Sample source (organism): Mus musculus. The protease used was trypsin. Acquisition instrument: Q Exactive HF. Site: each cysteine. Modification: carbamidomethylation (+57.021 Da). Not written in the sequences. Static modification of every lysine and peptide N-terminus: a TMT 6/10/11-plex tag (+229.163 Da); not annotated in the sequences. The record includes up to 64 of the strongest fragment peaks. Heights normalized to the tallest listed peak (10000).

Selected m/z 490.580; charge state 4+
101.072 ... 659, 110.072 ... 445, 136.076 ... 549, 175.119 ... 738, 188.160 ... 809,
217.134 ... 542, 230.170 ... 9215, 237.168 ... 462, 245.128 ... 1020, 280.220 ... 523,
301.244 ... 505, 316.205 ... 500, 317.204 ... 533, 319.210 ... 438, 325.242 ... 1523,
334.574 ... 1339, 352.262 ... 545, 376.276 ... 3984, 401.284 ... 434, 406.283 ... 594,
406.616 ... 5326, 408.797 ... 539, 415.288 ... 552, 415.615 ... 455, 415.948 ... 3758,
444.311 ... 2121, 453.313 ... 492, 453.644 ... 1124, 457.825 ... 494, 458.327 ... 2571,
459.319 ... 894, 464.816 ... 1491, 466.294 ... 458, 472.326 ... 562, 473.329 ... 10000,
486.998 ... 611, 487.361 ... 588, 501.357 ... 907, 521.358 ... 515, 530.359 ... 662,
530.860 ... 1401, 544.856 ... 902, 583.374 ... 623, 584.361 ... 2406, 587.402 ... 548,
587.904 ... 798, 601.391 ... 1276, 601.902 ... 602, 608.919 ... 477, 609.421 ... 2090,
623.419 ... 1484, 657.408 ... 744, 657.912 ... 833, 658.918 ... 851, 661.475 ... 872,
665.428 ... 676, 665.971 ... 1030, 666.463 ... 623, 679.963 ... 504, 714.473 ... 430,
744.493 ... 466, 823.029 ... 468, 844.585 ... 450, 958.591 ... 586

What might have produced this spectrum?
KGKPFIQPK (99%)

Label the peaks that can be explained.
y2 = 473.329 | intact tag = 230.170 | y1 = 376.276 | b5^3+ = 415.948 | y3-NH3 = 584.361 | b5^2+ = 623.419 | b3^3+ = 334.574 | y3 = 601.391 | b6^3+ = 453.644 | b3^2+ = 501.357 | immonium Q = 101.072 | y3-H2O = 583.374 | y6 = 958.591 | b6^2+ = 679.963 | y2^2+ = 237.168 | y4 = 714.473

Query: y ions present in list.
y1, y2, y3, y4 and y6.

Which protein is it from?
Tropomodulin-4 (Tmod4, Q9JLH8), residues 93 to 101.